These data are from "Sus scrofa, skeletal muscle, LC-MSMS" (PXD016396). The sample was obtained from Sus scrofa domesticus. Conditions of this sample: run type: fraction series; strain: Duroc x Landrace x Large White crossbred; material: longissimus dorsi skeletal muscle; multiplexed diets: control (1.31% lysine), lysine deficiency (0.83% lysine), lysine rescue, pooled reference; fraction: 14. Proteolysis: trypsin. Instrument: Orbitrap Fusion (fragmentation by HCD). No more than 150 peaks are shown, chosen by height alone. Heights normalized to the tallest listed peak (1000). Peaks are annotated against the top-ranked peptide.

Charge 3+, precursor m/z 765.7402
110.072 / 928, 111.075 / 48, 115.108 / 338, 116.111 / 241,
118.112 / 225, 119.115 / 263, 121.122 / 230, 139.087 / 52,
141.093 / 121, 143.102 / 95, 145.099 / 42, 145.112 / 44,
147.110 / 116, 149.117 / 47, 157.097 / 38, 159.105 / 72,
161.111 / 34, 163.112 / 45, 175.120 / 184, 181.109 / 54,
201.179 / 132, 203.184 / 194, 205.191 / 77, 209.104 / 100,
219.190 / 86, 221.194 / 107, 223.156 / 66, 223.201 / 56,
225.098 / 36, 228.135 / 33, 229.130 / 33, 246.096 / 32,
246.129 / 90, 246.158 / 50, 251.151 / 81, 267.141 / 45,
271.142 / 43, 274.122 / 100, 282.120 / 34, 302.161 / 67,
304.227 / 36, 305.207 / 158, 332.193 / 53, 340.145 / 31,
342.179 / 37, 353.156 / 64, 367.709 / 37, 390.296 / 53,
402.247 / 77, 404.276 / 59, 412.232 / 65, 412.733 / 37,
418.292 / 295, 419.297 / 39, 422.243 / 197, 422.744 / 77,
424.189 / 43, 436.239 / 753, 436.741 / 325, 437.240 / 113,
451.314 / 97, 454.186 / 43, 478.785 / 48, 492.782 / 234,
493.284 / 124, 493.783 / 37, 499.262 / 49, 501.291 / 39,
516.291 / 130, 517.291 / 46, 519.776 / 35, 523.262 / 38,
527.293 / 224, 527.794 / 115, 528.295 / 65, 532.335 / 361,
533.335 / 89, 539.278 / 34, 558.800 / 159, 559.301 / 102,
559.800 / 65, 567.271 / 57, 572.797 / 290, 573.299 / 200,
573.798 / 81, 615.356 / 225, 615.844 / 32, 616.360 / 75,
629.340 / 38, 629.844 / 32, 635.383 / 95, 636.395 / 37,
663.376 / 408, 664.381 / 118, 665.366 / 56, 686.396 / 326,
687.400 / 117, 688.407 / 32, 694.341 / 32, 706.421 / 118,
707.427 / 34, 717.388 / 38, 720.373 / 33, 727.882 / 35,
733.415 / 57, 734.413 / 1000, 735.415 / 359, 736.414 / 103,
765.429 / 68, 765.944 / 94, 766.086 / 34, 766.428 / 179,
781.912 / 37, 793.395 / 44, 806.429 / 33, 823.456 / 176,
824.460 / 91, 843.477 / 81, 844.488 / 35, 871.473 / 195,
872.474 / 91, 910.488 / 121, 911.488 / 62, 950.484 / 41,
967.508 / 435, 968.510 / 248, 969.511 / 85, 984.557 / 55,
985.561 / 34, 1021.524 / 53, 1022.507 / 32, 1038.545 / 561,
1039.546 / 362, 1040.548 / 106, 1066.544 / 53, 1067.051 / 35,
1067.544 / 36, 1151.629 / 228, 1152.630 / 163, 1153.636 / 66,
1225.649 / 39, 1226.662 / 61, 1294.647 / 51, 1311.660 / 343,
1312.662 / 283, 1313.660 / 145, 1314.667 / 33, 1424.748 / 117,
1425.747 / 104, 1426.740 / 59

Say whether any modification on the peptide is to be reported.
Yes. To report: an iTRAQ 8-plex tag on the N-terminus and carbamidomethylation on C7.

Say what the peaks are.
110.072 immonium H
111.075 immonium H 13C
115.108 tag reporter
116.111 tag reporter
118.112 tag reporter
119.115 tag reporter
121.122 tag reporter
157.097 internal GV
175.120 y1
181.109 internal AH-CO
209.104 internal AH
223.156 internal HL-CO
225.098 internal SH
228.135 internal GVA
229.130 y2-NH3
246.129 internal LC(+57.02)-CO
246.158 y2
251.151 internal HL
271.142 internal VNG
274.122 internal LC(+57.02)
282.120 internal GSH
340.145 internal MAH
342.179 internal AVNG
353.156 internal AGSH
390.296 a1
402.247 y4
412.232 y8++
412.733 y8++ 13C
418.292 b1
419.297 b1 13C
436.239 b5++
436.741 b5++ 13C
437.240 b5++ 13C2
454.186 internal NMAH
492.782 b6++
493.284 b6++ 13C
493.783 b6++ 13C2
499.262 y5-NH3
516.291 y5
517.291 y5 13C
519.776 y11++
532.335 b2
533.335 b2 13C
572.797 b7++
573.299 b7++ 13C
573.798 b7++ 13C2
615.356 y6
616.360 y6 13C
629.340 b8++
629.844 b8++ 13C
635.383 a3
663.376 b3
664.381 b3 13C
686.396 y7
687.400 y7 13C
688.407 y7 13C2
706.421 a4
707.427 a4 13C
717.388 b4-NH3
727.882 b11-H2O++
734.413 b4
735.415 b4 13C
736.414 b4 13C2
806.429 y8-NH3
823.456 y8
824.460 y8 13C
843.477 a5
871.473 b5
872.474 b5 13C
910.488 y9
911.488 y9 13C
950.484 y10-NH3
967.508 y10
968.510 y10 13C
969.511 y10 13C2
984.557 b6
985.561 b6 13C
1021.524 y11-NH3
1038.545 y11
1039.546 y11 13C
1040.548 y11 13C2
1151.629 y12
1152.630 y12 13C
1153.636 y12 13C2
1294.647 y13-NH3
1311.660 y13
1312.662 y13 13C
1313.660 y13 13C2
1314.667 y13 13C3
1424.748 y14
1425.747 y14 13C
1426.740 y14 13C2

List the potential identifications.
1. (+304.21)-INMAHLC(+57.02)IAGSHAVNGVAR, 0.99

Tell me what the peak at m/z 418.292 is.
The peak at m/z 418.292 is the ion b1, which here means the first residue (I), charge 1+.

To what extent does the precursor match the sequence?
Since the calculated m/z is 765.7420, the error works out to -2.4 ppm.

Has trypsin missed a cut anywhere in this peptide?
Zero missed sites.